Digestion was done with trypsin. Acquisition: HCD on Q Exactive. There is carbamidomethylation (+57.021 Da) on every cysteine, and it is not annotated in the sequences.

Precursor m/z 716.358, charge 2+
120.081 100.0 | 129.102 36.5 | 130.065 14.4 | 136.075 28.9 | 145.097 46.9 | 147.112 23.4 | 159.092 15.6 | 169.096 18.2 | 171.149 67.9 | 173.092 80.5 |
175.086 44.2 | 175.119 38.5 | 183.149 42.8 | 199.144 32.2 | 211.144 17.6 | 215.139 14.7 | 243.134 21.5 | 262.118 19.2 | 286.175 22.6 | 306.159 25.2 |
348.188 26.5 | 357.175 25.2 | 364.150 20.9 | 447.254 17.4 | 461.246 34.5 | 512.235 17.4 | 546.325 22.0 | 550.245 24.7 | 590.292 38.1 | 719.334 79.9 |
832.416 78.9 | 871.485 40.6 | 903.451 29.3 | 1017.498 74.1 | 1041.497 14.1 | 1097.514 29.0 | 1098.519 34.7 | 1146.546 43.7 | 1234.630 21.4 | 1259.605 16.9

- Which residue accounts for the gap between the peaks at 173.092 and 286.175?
  The interval measures 113.083 and matches leucine or isoleucine (L/I), residue mass 113.084.

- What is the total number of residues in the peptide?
  A total of 13 residues.

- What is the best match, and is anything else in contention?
  TALENAIEEASQR
Match confidence: secure
Alternative assignments: none in contention

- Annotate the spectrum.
  y1 175.119, y4 461.246, y5 590.292, y6 719.334, y7 832.416, y8 903.451, y9 1017.498, y10 1146.546, y11 1259.605, b2 173.092, b3 286.175, b5-NH3 512.235, a2 145.097, LE-CO internal 215.139, LE internal 243.134, LEN internal 357.175